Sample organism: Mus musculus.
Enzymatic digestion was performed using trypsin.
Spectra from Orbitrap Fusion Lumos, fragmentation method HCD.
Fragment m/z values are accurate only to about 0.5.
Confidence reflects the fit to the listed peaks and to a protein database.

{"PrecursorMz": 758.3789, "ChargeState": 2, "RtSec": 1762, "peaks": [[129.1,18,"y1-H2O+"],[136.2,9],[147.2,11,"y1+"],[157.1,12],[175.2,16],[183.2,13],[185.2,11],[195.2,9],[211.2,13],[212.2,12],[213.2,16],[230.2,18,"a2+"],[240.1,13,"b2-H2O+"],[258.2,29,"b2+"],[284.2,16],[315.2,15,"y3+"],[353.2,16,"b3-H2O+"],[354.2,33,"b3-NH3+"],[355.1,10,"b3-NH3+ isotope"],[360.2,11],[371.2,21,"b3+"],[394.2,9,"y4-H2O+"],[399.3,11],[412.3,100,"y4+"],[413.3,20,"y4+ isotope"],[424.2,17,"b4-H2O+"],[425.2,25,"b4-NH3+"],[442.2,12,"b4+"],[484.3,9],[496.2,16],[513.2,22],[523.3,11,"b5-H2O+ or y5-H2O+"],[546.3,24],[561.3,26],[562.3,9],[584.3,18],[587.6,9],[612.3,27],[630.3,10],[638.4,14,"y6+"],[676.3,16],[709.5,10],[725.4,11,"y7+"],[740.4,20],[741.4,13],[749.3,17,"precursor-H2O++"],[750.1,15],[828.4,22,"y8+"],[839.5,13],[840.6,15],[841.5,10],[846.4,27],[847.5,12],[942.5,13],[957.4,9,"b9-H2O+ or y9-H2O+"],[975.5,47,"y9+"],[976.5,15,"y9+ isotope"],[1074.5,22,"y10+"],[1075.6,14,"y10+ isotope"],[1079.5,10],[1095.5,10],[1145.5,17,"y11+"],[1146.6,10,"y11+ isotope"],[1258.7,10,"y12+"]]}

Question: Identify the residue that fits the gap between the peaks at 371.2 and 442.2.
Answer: Peak-to-peak difference 71.0; matches alanine (A), residue mass 71.0.

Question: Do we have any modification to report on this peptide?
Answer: No, there is none to report.

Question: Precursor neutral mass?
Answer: 1514.743 Da, the result of (m/z minus 1.00728) times 2.

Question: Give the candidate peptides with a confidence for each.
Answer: {"QELAVFCSPEPPAK": 0.99}

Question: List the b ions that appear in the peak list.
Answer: b2, b3 and b4.

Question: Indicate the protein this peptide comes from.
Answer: Talin-1 (Tln1, P26039), residues 2155 to 2168.